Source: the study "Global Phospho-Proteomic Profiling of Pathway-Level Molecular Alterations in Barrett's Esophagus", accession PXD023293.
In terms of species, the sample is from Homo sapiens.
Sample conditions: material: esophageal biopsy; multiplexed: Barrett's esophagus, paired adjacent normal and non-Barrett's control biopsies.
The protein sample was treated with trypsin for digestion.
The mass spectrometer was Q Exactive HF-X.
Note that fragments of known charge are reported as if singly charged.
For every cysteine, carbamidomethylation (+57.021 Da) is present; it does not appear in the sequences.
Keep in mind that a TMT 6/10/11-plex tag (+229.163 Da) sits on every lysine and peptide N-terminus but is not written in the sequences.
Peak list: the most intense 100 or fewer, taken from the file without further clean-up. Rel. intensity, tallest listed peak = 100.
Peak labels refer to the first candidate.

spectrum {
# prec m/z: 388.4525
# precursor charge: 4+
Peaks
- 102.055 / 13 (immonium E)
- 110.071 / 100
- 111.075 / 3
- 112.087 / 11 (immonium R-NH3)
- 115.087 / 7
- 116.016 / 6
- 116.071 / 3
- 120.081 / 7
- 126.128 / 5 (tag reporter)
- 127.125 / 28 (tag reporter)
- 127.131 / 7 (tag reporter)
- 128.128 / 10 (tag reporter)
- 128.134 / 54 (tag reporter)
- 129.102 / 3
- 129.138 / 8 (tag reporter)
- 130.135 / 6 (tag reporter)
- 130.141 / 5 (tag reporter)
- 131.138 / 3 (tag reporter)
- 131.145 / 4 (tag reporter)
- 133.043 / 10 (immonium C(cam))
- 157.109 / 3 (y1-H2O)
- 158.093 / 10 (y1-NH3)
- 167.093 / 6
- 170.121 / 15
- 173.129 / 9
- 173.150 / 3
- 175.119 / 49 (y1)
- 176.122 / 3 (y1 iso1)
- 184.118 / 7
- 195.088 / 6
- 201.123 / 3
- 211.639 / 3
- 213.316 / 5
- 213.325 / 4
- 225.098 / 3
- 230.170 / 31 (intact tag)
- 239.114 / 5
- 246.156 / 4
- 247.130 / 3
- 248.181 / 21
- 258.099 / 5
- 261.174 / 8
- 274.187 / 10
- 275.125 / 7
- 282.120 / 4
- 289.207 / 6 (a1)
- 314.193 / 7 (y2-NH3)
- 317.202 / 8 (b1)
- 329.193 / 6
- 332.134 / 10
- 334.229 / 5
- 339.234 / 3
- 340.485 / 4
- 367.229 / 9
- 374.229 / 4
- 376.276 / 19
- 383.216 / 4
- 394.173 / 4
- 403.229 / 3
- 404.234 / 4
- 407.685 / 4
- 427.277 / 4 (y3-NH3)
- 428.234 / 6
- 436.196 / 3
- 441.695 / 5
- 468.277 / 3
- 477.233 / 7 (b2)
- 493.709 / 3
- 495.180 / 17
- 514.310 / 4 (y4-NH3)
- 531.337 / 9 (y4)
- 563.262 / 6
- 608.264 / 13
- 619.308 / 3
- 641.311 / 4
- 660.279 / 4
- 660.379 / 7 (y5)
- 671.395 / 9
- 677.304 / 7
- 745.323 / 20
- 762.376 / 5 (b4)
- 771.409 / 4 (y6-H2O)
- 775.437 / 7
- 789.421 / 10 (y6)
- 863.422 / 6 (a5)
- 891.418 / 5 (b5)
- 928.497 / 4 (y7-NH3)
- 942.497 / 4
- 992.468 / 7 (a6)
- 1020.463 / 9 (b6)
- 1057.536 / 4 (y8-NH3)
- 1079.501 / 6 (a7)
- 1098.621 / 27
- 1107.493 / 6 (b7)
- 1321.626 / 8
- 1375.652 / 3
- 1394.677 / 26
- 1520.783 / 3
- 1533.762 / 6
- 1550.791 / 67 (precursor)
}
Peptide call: SCEREESLRR
Confidence: 99%
Precursor error: -1.6 ppm; Share of listed intensity explained: 46%; Protein match: Uncharacterized protein MISP3 (MISP3, Q96FF7); Protein's organism: Homo sapiens; Precursor neutral mass: 1549.781 Da; Order taken from the database: E3-R4, L8-R9